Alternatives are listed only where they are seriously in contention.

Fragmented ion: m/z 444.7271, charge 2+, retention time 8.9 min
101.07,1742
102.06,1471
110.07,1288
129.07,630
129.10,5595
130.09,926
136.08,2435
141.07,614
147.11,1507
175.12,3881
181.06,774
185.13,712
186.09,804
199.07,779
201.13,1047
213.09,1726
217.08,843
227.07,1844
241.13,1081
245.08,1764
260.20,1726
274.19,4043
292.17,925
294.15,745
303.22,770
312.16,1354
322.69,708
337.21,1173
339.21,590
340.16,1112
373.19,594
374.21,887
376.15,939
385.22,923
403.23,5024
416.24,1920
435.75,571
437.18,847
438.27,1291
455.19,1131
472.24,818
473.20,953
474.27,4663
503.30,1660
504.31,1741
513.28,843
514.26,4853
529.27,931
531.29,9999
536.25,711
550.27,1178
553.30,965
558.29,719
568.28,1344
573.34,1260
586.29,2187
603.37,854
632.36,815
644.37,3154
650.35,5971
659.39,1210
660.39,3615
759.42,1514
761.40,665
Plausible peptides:
#1 EDIQEVR: 0.99
PTMs: none
Theoretical neutral mass: 887.4349 Da
Precursor mass error: +5.4 ppm
Matched intensity: 37%
Neutral mass: 887.440 Da
Stretches of unproven order: E1-D2
Peak annotations: imm Q = 101.07; a1 = 102.06; y1 = 175.12; a2 = 217.08; b2-H2O = 227.07; b2 = 245.08; y2 = 274.19; y5^2 = 322.69; y3-H2O = 385.22; y3 = 403.23; y4-H2O = 513.28; y4-NH3 = 514.26; y4 = 531.29; y5 = 644.37
Apparently also in the isolation window: AGGMVPTTR/2 at m/z 445.23, with b2 = 129.07; b3 = 186.09; y4 = 474.27; y5 = 573.34; y7 = 761.40

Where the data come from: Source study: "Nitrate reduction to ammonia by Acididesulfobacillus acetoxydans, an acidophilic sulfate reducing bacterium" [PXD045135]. Source species: Acididesulfobacillus acetoxydans. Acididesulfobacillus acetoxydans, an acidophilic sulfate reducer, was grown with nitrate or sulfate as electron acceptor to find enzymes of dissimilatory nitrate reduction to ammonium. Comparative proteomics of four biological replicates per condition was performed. Recorded for this sample: strain: DSM 29876; material: cells; medium: anoxic basal medium with glycerol and yeast extract; time: mid-exponential phase; treatment: sulfate as electron acceptor (20 mM sulfate). The proteins had been digested by trypsin. Fragmentation: HCD; instrument: Orbitrap Exploris 480.